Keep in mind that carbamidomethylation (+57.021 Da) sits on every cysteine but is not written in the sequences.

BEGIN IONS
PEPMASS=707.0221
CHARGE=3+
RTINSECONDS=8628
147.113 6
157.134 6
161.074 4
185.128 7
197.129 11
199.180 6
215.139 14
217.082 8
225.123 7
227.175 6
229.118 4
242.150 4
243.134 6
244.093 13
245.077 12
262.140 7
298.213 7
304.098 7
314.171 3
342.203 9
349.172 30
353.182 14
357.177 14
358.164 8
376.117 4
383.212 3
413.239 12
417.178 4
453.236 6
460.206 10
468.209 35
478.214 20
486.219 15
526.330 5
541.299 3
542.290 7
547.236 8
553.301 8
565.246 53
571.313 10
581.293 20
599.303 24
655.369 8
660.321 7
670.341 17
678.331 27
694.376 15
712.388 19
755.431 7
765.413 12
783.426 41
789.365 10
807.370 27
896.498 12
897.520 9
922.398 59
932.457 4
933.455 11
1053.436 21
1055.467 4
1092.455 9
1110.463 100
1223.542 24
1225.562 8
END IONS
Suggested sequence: ELQDIIAILGMDELSESDK [secure]
Modifications: none | Monoisotopic mass: 2118.0402 Da | Cleavages seen: 16 of 18 | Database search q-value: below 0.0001 | Organism: Bdellovibrio bacteriovorus | Order taken from the database: E1-L2, Q3-D4
Fragment matches: y10 at 1110.463, y8 at 922.398, y5 at 565.246, b7 at 783.426, b4-H2O at 468.209, y3 at 349.172, y6 at 678.331, y7 at 807.370, b5 at 599.303, y11 at 1223.542, y9 at 1053.436, b5-H2O at 581.293, y4 at 478.214, b6 at 712.388, b4 at 486.219, b6-H2O at 694.376, b3-H2O at 353.182, a2 at 215.139, int. LQD at 357.177, int. QD at 244.093, int. DE at 245.077, b7-H2O at 765.413, int. DIIA at 413.239, y4-H2O at 460.206, y7-H2O at 789.365, y10-H2O at 1092.455, int. DII at 342.203, int. SE at 217.082, y5-H2O at 547.236, b2-H2O at 225.123, int. IIA at 298.213, y2 at 262.140, a7 at 755.431, int. GMD at 304.098, y6-H2O at 660.321, int. IA at 185.128, y1 at 147.113, int. II at 227.175, b2 at 243.134, int. II-CO at 199.180, int. IA-CO at 157.134, int. LQ at 242.150, int. DI at 229.118, int. LGMD at 417.178, int. MDE at 376.117

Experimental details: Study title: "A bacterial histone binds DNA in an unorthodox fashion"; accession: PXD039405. The peptides come from proteins digested with trypsin. Fragmentation was carried out by HCD.